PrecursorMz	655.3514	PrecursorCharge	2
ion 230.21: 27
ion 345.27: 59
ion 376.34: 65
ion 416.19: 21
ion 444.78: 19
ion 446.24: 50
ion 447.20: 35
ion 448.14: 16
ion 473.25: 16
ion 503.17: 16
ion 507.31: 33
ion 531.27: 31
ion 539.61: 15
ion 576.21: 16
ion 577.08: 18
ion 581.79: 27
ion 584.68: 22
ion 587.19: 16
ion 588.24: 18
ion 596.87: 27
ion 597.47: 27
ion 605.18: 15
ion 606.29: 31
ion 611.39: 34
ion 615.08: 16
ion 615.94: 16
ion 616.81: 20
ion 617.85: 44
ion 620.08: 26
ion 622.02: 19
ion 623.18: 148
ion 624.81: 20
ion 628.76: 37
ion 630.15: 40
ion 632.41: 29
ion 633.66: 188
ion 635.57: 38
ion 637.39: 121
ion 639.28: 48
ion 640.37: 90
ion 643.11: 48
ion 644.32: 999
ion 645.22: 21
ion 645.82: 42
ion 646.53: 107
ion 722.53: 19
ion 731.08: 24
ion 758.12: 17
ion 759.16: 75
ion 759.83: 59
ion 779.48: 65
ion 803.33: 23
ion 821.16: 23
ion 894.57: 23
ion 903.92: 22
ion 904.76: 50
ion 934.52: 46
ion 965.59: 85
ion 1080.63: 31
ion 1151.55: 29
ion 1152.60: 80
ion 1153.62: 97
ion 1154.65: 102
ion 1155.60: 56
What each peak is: 376.34 y1 +K(tmt), 507.31 y2 +M, 635.57 y3 +Q, 779.48 y5 +GS, 965.59 y6 +W, 345.27 b1 +(tmt)-D, 531.27 b2 +W, 803.33 b5 +GSQ, 934.52 b6 +M, 646.53 parent-H2O(2+)
ID: (tmt)-DWGSQMK(tmt), probability 90%
PTMs: a TMT 6/10/11-plex tag on the N-terminus and a TMT 6/10/11-plex tag on K7
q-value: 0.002
From protein: Origin recognition complex subunit 3 (Orc3, Q9JK30)
Observed mass: 1308.688 Da
Stretches of unproven order: G3-S4

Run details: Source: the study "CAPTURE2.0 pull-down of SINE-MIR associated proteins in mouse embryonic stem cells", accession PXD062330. Origin (species): Mus musculus. Experimental condition: strain: embryonic stem cells; material: cells; extract: CAPTURE2.0 biotin pull-down (biotinylated dCas9 with MIR-targeting sgRNAs). Proteins were subjected to digestion with trypsin. The mass spectrometer used was Orbitrap Eclipse, with CID as the fragmentation method. Fragment m/z values are accurate only to about 0.5.